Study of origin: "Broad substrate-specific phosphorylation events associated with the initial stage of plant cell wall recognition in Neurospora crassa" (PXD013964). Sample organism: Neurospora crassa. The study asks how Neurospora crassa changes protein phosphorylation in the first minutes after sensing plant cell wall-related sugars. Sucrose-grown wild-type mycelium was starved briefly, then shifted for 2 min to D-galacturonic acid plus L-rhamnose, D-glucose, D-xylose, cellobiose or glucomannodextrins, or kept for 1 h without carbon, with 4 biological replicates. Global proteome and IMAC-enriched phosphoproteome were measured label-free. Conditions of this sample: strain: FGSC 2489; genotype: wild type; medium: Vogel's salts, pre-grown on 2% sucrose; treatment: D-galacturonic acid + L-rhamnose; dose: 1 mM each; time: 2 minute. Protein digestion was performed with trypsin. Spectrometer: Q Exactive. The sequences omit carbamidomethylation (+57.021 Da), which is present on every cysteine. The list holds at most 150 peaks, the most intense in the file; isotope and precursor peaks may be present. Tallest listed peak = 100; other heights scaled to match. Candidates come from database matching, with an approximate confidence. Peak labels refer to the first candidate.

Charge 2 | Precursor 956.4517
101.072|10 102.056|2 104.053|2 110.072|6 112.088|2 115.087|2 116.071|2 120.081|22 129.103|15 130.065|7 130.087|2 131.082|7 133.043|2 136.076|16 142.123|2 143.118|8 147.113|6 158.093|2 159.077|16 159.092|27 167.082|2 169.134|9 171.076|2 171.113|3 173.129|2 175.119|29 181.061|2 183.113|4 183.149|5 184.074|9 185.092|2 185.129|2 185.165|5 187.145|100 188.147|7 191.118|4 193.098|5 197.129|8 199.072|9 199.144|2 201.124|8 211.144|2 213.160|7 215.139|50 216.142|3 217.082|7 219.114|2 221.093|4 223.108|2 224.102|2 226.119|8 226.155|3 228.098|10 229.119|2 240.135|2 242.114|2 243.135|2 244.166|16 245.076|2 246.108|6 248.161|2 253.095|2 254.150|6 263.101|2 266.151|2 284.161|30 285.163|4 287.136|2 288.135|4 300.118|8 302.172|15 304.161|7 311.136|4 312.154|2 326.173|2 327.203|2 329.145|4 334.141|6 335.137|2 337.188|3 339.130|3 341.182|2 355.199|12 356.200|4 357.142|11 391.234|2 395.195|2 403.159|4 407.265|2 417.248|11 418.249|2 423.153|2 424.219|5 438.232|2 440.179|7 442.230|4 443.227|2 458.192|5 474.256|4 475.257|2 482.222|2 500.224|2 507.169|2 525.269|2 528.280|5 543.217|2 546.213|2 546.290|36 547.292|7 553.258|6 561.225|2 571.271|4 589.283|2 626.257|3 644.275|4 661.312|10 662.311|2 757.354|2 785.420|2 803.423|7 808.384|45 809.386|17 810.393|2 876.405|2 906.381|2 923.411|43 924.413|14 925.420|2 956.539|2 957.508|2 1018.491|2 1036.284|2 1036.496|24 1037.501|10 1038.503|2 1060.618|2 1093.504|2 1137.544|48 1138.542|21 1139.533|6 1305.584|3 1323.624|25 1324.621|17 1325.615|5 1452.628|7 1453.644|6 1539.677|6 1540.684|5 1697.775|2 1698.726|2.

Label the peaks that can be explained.
187.145 a2, 215.139 b2, 1137.544 y9, 808.384 y6, 923.411 y7, 546.290 y4, 284.161 b3-H2O, 175.119 y1, 159.092 imm W, 1323.624 y10, 1036.496 y8, 120.081 imm F, 1138.542 y9 M+1, 1324.621 y10 M+1, 809.386 y6 M+1, 159.077 int. SA, 302.172 b3, 924.413 y7 M+1, 355.199 b4-H2O, 417.248 y3, 1037.501 y8 M+1, 661.312 y5, 228.098 int. SAS-H2O, 199.072 int. SE-H2O, 201.124 int. LS, 197.129 b2-H2O, 131.082 int. SA-CO, 217.082 int. SE, 547.292 y4 M+1, 188.147 a2 M+1, 304.161 y2, 246.108 int. SAS, 528.280 y4-H2O, 1325.615 y10 M+2, 285.163 b3-H2O M+1, 571.271 b6-H2O, 442.230 b5-H2O, 356.200 b4-H2O M+1, 403.159 int. SEW, 288.135 int. WT, 183.113 int. LS-H2O, 216.142 b2 M+1, 243.135 int. EL, 925.420 y7 M+2, 158.093 y1-NH3, 102.056 imm E, 1697.775 y14, 112.088 imm R-NH3, 662.311 y5 M+1, 287.136 y2-NH3, 589.283 b6, 507.169 int. DFDE, 1018.491 y8-H2O, 245.076 int. DE, 1038.503 y8 M+2, 173.129 int. LS-CO, 906.381 y7-NH3, 757.354 b7-H2O, 263.101 int. DF, 229.119 int. ID, 810.393 y6 M+2, 876.405 b8, 418.249 y3 M+1

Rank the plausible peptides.
1) TLSASEWTIDFDELER (0.99)

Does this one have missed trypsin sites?
None.